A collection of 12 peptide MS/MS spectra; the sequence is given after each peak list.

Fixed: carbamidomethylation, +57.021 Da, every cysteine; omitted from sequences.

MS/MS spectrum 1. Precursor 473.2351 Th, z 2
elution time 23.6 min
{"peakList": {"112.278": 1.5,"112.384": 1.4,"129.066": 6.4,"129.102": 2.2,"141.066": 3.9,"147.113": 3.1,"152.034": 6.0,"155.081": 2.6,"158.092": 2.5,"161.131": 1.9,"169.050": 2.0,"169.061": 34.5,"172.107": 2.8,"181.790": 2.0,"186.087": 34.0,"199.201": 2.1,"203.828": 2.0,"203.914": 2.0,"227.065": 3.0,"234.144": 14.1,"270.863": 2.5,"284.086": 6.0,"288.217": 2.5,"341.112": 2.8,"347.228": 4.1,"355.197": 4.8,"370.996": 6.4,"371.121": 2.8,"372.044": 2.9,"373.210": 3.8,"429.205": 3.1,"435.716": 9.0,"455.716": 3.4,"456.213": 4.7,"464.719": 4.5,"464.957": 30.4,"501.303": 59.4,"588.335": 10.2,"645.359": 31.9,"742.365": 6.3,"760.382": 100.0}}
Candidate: GQDGSPGLSK
Match confidence: 99%
Other contenders: none in contention
Elemental formula: C38H64N12O16
Error: -0.7 ppm
Protein match: Glycine N-methyltransferase (GNMT, Q14749)
Residues: 231-240
Order not fixed by the main ion series: G1-Q2, P6-G7
Interpreted peaks:
y1 +K	147.113
y2 +S	234.144
y3 +L	347.228
y5 +PG	501.303
y6 +S	588.335
y7 +G	645.359
y8 +D	760.382
b2 +GQ	186.087
y1-H2O	129.102
y8-H2O	742.365
y9-H2O++	435.716
b2-NH3	169.061
b3-NH3	284.086
b4-NH3	341.112
a2	158.092
precursor-NH3++	464.719
int PG	155.081
int SPGL	355.197

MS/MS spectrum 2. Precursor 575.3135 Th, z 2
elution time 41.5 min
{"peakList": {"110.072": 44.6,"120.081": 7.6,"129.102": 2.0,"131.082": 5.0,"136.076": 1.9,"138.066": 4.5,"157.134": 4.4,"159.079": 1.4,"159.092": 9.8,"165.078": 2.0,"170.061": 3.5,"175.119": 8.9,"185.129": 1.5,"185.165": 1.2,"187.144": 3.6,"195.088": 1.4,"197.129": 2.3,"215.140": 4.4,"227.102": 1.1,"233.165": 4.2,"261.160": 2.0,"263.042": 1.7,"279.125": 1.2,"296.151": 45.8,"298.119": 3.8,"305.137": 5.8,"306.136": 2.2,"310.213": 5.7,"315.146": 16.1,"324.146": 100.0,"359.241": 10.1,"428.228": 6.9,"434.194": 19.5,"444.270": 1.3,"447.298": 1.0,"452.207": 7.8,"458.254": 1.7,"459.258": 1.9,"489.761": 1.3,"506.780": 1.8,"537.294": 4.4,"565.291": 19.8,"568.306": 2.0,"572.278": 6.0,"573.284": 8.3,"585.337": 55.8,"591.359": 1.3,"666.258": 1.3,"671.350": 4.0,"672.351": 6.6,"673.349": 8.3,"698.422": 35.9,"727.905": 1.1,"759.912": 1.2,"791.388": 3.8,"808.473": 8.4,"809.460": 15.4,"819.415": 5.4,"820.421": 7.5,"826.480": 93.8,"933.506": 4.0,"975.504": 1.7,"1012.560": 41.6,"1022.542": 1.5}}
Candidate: HWQIPELAR
Match confidence: 99%
Other contenders: none in contention
Elemental formula: C53H80N16O13
Error: +2.9 ppm
Protein match: Dual specificity protein kinase TTK (TTK, P33981)
Residues: 406-414
Order not fixed by the main ion series: P5-E6, L7-A8
Interpreted peaks:
y1 +R	175.119
y3 +LA	359.241
y5 +PE	585.337
y6 +I	698.422
y7 +Q	826.480
y8 +W	1012.560
y8++	506.780
b2 +HW	324.146
b3 +Q	452.207
b4 +I	565.291
b6 +PE	791.388
b8 +LA	975.504
y5-NH3	568.306
y7-H2O	808.473
y7-NH3	809.460
b2-H2O	306.136
b3-H2O	434.194
a2	296.151
a4	537.294
int LA-CO	157.134
int LA	185.129
int PE	227.102
int WQ	315.146
int WQI	428.228
immonium H	110.072
immonium W	159.092

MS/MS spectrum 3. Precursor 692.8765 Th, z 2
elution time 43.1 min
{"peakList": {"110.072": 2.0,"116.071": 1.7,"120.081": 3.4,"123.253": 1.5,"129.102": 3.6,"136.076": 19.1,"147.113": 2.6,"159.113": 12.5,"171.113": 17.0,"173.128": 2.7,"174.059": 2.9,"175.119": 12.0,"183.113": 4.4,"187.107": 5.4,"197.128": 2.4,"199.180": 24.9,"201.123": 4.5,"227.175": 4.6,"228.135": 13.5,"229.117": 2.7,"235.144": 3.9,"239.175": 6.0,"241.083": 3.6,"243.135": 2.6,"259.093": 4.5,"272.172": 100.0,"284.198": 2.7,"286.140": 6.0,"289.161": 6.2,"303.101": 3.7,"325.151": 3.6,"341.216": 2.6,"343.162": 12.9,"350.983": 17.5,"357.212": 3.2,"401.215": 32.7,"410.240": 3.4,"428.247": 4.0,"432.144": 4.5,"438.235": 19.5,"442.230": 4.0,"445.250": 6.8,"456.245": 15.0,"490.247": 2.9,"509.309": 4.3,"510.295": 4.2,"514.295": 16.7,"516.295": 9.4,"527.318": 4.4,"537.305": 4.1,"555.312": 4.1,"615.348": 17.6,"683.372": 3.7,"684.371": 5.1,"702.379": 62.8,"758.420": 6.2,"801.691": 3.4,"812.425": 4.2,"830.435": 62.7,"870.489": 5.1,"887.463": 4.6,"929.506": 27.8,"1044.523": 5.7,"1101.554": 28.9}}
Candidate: LGLGDVQSTIEPR
Match confidence: 99%
Other contenders: none in contention
Elemental formula: C59H101N17O21
Error: +1.9 ppm
Protein match: RCC1 and BTB domain-containing protein 2 (RCBTB2, O95199)
Residues: 78-90
Order not fixed by the main ion series: L1-G2
Interpreted peaks:
y1 +R	175.119
y2 +P	272.172
y3 +E	401.215
y4 +I	514.295
y5 +T	615.348
y6 +S	702.379
y7 +Q	830.435
y8 +V	929.506
y9 +D	1044.523
y10 +G	1101.554
b2 +LG	171.113
b3 +L	284.198
b4 +G	341.216
b5 +D	456.245
b6 +V	555.312
b7 +Q	683.372
y7-H2O	812.425
b5-H2O	438.235
b6-H2O	537.305
a6	527.318
precursor-NH3++	684.371
int VQ	228.135
int IE	243.135
int LGD	286.140
int DVQ	343.162

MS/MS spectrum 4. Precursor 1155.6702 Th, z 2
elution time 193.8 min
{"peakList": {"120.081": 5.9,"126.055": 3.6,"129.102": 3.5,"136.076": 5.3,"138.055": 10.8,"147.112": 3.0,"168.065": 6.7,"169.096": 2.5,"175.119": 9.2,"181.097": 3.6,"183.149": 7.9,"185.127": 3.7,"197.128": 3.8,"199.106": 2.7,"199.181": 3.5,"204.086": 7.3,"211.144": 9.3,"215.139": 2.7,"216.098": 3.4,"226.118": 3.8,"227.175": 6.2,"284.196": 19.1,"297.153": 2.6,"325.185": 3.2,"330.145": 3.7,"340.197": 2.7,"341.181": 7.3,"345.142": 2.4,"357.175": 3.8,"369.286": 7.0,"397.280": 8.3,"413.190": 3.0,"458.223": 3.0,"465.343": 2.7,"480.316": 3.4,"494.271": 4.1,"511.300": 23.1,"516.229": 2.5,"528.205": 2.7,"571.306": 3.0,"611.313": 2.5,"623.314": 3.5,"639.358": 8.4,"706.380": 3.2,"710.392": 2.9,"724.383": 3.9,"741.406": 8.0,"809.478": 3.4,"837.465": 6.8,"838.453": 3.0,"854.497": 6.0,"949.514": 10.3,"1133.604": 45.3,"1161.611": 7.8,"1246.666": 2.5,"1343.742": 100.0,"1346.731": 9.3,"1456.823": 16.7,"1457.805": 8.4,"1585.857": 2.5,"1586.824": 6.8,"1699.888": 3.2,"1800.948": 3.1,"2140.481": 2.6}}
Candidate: LLGLLTNELPLPSPAAAGAPPAAR
Match confidence: 99%
Other contenders: none in contention
Elemental formula: C105H176N28O30
Error: +6.5 ppm
Protein match: Iron-sulfur cluster assembly factor IBA57, mitochondrial (IBA57, Q5T440)
Residues: 70-93
Order not fixed by the main ion series: T6-N7, P10-L11, P12-S13, P14-A16, G18-A19, P20-A23
Interpreted peaks:
y1 +R	175.119
y5	511.300
y7 +GA	639.358
y8 +A	710.392
y11 +PAA	949.514
y13 +PS	1133.604
y15 +PL	1343.742
y16 +L	1456.823
y17 +E	1585.857
y19 +TN	1800.948
b2 +LL	227.175
b3 +G	284.196
b4 +L	397.280
b8	854.497
y5-NH3	494.271
b8-NH3	837.465
a2	199.181
a4	369.286
int PA	169.096
int LP-CO	183.149
int LT-H2O	197.128
int LP	211.144
int LT	215.139
int TN	216.098
int GAP	226.118
int AGAP	297.153
int TNE	345.142
int NEL	357.175
int LTNE	458.223

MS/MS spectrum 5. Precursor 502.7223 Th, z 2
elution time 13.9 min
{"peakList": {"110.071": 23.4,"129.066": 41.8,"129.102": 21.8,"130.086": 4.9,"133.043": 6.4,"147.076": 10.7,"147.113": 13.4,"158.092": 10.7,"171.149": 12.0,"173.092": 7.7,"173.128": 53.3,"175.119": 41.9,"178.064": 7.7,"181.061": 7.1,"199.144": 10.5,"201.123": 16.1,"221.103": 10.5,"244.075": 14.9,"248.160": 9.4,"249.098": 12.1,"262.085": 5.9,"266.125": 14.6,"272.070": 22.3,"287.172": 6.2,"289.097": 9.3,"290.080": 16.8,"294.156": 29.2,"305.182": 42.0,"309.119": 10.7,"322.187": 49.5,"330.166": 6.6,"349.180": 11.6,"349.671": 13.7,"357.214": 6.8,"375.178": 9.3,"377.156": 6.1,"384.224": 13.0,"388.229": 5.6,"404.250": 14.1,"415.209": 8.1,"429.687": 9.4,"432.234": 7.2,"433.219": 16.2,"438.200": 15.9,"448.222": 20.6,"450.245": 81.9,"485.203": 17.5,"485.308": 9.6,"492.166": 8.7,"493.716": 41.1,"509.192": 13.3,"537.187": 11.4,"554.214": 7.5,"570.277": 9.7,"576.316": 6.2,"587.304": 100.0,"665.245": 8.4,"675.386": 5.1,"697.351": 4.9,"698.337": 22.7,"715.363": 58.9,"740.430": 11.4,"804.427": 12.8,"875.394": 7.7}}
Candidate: ECQHQFR
Match confidence: 99%
Other contenders: none in contention
Elemental formula: C41H61N15O13S
Error: +0.6 ppm
Order not fixed by the main ion series: none
Interpreted peaks:
y1 +R	175.119
y2 +F	322.187
y3 +Q	450.245
y4 +H	587.304
y4++	294.156
y5 +Q	715.363
y6 +C	875.394
y6++	438.200
b2 +EC	290.080
y1-NH3	158.092
y3-H2O	432.234
y3-NH3	433.219
y4-NH3	570.277
y5-NH3	698.337
y5-NH3++	349.671
y6-NH3++	429.687
b2-H2O	272.070
b4-H2O	537.187
b5-H2O	665.245
a2	262.085
precursor-H2O++	493.716
int QH	266.125
int CQ	289.097
int CQHQ	554.214
immonium H	110.071
immonium C(cam)	133.043

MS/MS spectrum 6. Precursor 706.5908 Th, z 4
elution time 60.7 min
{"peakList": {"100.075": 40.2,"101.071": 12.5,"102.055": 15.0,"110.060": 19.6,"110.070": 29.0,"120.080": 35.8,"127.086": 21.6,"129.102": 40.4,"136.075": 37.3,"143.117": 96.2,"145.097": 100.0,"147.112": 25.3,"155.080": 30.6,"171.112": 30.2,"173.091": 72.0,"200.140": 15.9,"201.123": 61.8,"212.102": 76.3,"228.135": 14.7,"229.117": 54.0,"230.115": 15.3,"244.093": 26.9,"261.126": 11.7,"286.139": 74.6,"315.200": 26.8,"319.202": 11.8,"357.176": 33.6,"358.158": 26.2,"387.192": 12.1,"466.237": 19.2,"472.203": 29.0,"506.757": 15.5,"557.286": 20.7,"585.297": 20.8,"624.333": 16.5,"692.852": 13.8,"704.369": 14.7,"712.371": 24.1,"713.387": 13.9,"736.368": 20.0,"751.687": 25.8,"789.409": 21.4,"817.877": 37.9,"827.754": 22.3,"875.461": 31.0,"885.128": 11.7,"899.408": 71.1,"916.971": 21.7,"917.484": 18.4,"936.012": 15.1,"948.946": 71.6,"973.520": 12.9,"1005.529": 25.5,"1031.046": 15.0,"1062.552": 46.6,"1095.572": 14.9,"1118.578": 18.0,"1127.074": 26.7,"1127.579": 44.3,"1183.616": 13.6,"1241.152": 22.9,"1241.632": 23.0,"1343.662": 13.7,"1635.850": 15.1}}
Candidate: ATGIDLENIVYYKDDTHYFVM(+15.99)TAK
Match confidence: 90%
Other contenders: none in contention
Elemental formula: C128H191N29O41S
Error: -4.7 ppm
Order not fixed by the main ion series: A1-T2, I4-L6, E7-I9, Y12-T16, H17-Y18, F19-V20, T22-A23
Interpreted peaks:
y1 +K	147.112
y3 +TA	319.202
y4 +M(+15.99)	466.237
y6 +FV	712.371
y8++ +HY	506.757
y13++	817.877
y14++ +Y	899.408
y15++ +V	948.946
y18+++ +ENI	751.687
b2 +AT	173.091
b3 +G	230.115
y1-H2O	129.102
y2-H2O	200.140
y2-NH3	201.123
b2-H2O	155.080
b3-H2O	212.102
b14-H2O++	789.409
a2	145.097
int GI-CO	143.117
int GI	171.112
int NI	228.135
int ID	229.117
int EN	244.093
int GID	286.139
int LEN	357.176
int DLE	358.158
int DLEN	472.203
immonium E	102.055
immonium H	110.070
immonium F	120.080
immonium Y	136.075

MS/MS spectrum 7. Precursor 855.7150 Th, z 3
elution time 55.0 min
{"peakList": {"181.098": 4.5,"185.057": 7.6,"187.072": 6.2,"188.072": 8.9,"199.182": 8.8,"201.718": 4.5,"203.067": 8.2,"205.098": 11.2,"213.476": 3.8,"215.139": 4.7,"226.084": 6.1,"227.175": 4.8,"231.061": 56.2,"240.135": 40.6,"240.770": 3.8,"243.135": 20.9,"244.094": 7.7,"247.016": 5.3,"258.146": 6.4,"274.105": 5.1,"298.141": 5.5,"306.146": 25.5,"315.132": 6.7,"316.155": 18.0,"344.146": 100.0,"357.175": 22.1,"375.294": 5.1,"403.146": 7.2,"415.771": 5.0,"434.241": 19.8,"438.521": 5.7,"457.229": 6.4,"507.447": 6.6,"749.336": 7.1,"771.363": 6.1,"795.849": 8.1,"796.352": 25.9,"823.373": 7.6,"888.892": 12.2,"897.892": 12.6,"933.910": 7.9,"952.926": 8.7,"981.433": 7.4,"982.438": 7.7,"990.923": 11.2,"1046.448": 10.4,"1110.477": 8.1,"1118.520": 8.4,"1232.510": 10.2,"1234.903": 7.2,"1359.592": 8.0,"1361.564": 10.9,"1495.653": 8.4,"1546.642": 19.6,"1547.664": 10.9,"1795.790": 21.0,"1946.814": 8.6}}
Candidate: DDIIENAPTTHTEEYSGEEKTW
Match confidence: 90%
Other contenders: none in contention
Elemental formula: C110H161N27O44
Error: +1.6 ppm
Protein match: Protein arginine N-methyltransferase 5 (PRMT5, O14744)
Residues: 165-186
Order not fixed by the main ion series: E5-A7, P8-T10, H11-S16, G17-E19
Interpreted peaks:
y1 +W	205.098
y2 +T	306.146
y3 +K	434.241
y6 +GEE	749.336
y12	1495.653
y15++ +PTT	897.892
b2 +DD	231.061
b3 +I	344.146
b4 +I	457.229
b7 +ENA	771.363
y8-H2O	981.433
y9-H2O	1110.477
y15-H2O++	888.892
y18-NH3++	1046.448
a2	203.067
a3	316.155
int GE	187.072
int II-CO	199.182
int IE-CO	215.139
int EN-H2O	226.084
int II	227.175
int EK-H2O	240.135
int IE	243.135
int EN	244.094
int EK	258.146
int SGE	274.105
int ENA	315.132
int IEN	357.175
int SGEE	403.146
y8-H2O isotope	982.438

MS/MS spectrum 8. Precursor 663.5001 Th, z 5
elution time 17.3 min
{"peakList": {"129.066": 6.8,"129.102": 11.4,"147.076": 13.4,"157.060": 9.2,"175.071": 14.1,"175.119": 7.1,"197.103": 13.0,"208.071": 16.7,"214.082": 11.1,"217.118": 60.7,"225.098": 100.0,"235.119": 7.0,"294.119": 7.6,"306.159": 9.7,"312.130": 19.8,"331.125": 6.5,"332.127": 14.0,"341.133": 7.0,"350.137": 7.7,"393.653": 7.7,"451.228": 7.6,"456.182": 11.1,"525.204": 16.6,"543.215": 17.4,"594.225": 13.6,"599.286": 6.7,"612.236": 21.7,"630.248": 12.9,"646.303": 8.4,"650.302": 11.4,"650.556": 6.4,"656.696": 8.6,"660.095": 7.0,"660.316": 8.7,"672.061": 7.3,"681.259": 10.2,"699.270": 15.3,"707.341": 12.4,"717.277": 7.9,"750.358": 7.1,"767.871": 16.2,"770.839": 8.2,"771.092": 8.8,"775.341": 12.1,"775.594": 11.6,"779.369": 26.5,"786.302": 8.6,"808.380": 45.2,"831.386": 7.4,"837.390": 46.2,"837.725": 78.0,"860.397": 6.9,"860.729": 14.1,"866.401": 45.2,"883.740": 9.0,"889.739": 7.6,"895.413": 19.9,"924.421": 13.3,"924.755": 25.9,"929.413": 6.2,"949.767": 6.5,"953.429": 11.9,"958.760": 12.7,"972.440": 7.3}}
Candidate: SHSSGSSSSSSSEAKDRDSGREQGPSREPHPT
Match confidence: 90%
Other contenders: none in contention
Elemental formula: C128H205N47O57
Error: +1.6 ppm
Protein match: mRNA (2'-O-methyladenosine-N(6)-)-methyltransferase (PCIF1, Q9H4Z3)
Residues: 673-704
Order not fixed by the main ion series: S1-H2, A14-D18, S19-E28, P29-H30, P31-T32
Interpreted peaks:
y2 +PT	217.118
y4 +PH	451.228
y14++	767.871
y19+++	707.341
y20+++ +E	750.358
y21+++ +S	779.369
y22+++ +S	808.380
y23+++ +S	837.390
y24+++ +S	866.401
y25+++ +S	895.413
y26+++ +S	924.421
y27+++ +S	953.429
y28+++ +G	972.440
b2 +SH	225.098
b3 +S	312.130
b5 +SG	456.182
b6 +S	543.215
b7 +S	630.248
b8 +S	717.277
b3-H2O	294.119
b6-H2O	525.204
b7-H2O	612.236
b8-H2O	699.270
b8-H2O++	350.137
b9-H2O	786.302
b9-H2O++	393.653
a2	197.103
precursor-NH3^5	660.095
int SS-CO	147.076
int SS-H2O	157.060
int SS	175.071
int PH	235.119
y23+++ isotope	837.725
y26+++ isotope	924.755

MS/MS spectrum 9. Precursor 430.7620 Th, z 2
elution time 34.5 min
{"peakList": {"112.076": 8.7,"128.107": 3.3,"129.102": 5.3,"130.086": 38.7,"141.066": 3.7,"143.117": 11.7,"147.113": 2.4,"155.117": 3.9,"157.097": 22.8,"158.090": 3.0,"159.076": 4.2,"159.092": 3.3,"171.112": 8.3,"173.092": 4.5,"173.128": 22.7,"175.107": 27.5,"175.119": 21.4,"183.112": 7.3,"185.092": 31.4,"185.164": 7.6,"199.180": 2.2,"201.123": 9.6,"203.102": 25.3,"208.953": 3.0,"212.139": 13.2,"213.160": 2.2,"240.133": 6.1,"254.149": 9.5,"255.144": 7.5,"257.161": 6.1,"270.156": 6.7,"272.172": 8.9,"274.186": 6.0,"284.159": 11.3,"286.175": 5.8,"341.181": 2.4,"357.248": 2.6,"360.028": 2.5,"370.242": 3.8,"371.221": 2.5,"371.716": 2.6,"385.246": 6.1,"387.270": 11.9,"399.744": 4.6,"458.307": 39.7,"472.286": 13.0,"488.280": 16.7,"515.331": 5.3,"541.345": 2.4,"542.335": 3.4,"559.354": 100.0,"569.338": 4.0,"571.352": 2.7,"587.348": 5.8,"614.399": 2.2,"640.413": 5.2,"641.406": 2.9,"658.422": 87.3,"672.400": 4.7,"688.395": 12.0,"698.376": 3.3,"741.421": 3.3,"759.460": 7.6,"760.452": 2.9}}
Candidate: TTVTALVR
Match confidence: 99%
Other contenders: none in contention
Elemental formula: C37H69N11O12
Error: -3.8 ppm
Protein match: Sphingomyelin phosphodiesterase (SMPD1, P17405)
Residues: 299-306
Order not fixed by the main ion series: none
Interpreted peaks:
y1 +R	175.119
y2 +V	274.186
y3 +L	387.270
y4 +A	458.307
y5 +T	559.354
y6 +V	658.422
b2 +TT	203.102
y1-NH3	158.090
y2-NH3	257.161
y3-NH3	370.242
y5-H2O	541.345
y6-H2O	640.413
b2-H2O	185.092
b3-H2O	284.159
a2	175.107
int TA	173.092
int TV-CO	173.128
int TV-H2O	183.112
int LV-CO	185.164
int TV	201.123
int LV	213.160
int TAL	286.175
int VTAL	385.246

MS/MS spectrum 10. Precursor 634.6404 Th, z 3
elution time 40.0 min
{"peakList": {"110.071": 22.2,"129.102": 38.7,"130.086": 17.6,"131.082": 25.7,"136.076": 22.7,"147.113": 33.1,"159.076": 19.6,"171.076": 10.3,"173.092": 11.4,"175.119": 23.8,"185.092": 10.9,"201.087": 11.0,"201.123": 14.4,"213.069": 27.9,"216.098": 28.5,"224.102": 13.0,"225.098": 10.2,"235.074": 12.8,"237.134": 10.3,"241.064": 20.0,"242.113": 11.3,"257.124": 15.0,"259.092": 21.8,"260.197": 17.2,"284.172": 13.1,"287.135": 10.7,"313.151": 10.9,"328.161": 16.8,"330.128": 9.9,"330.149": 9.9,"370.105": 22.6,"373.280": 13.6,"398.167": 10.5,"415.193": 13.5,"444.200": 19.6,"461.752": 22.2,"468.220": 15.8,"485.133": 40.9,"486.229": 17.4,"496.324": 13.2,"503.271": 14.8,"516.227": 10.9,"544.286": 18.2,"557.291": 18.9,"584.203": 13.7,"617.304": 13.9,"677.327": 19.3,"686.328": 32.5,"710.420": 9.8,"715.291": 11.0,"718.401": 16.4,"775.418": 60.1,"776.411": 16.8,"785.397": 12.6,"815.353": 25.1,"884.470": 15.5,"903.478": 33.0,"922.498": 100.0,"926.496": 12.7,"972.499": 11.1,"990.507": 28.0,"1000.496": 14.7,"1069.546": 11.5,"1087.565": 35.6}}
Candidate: SAGAQAAEEPSGAGSEELIK
Match confidence: 99%
Other contenders: none in contention
Elemental formula: C78H128N22O33
Error: -1.1 ppm
Protein match: Caveolae-associated protein 1 (CAVIN1, Q6NZI2)
Residues: 26-45
Order not fixed by the main ion series: S1-A2, A7-E9, G12-A13, S15-E17
Interpreted peaks:
y1 +K	147.113
y2 +I	260.197
y3 +L	373.280
y6 +SEE	718.401
y7 +G	775.418
y9 +GA	903.478
y10 +S	990.507
y11 +P	1087.565
y11++	544.286
b2 +SA	159.076
b3 +G	216.098
b4 +A	287.135
b5 +Q	415.193
b6 +A	486.229
b9 +AEE	815.353
y1-H2O	129.102
y1-NH3	130.086
y10-H2O	972.499
y11-H2O	1069.546
b5-NH3	398.167
b6-H2O	468.220
a2	131.082
int PSG-H2O	224.102
int PSG	242.113
int GAQ	257.124
int PSGA	313.151
int AGAQ	328.161
int AEE	330.128

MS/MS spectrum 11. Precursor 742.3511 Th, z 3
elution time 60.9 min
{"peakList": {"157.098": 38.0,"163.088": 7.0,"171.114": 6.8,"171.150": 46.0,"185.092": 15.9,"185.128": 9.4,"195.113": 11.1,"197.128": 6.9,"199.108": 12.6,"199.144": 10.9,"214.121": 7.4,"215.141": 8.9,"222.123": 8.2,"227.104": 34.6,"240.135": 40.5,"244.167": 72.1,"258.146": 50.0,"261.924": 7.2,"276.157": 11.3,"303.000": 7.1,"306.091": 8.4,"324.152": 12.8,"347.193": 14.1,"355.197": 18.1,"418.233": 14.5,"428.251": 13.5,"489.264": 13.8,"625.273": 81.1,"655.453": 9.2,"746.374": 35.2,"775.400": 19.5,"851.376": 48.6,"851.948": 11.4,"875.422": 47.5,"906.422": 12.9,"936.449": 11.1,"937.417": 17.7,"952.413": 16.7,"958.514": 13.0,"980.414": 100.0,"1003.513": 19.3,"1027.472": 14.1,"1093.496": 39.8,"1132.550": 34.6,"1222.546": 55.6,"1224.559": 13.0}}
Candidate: (+43.01)-FYRDPEEIEKEEQAAAEK
Match confidence: 99%
Other contenders: none in contention
Elemental formula: C96H145N25O36
Error: +1.4 ppm
Order not fixed by the main ion series: F1-Y2, R3-D4, P5-E6, E12-Q13, E17-K18
Interpreted peaks:
y2 +EK	276.157
y3 +A	347.193
y4 +A	418.233
y5 +A	489.264
y7 +EQ	746.374
y8 +E	875.422
y9 +K	1003.513
y10 +E	1132.550
y16++	936.449
b4	625.273
b6 +PE	851.376
b7 +E	980.414
b8 +I	1093.496
b9 +E	1222.546
y2-H2O	258.146
a1	163.088
int PE-CO	199.108
int AAA	214.121
int PE	227.104

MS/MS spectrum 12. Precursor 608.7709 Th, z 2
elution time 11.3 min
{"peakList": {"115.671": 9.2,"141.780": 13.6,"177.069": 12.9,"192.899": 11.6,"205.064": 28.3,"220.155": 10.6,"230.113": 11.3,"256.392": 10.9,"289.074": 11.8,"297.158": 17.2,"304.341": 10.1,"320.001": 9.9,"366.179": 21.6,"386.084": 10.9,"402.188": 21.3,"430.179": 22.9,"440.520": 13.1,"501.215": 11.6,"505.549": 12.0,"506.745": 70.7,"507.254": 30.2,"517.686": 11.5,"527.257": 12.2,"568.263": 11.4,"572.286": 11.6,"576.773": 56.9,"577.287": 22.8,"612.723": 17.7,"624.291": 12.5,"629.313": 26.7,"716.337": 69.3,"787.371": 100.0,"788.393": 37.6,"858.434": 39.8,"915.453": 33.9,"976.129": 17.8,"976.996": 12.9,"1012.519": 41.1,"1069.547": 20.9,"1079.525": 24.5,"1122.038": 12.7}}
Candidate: M(+15.99)GPGAASGGERPN
Match confidence: 90%
Other contenders: none in contention
Elemental formula: C47H77N17O19S
Error: -2.5 ppm
Order not fixed by the main ion series: M1-G2, P3-A5, S7-G8, G9-R11, P12-N13
Interpreted peaks:
y2 +PN	230.113
y5 +GER	572.286
y7 +SG	716.337
y8 +A	787.371
y11++ +PGA	506.745
b2 +M(+15.99)G	205.064
b5 +PGA	430.179
b6 +A	501.215
b5-CH4SO	366.179
a2	177.069
precursor-CH4SO++	576.773
int PGAA	297.158

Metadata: organism=Homo sapiens. The technique used to fragment the peptides was HCD.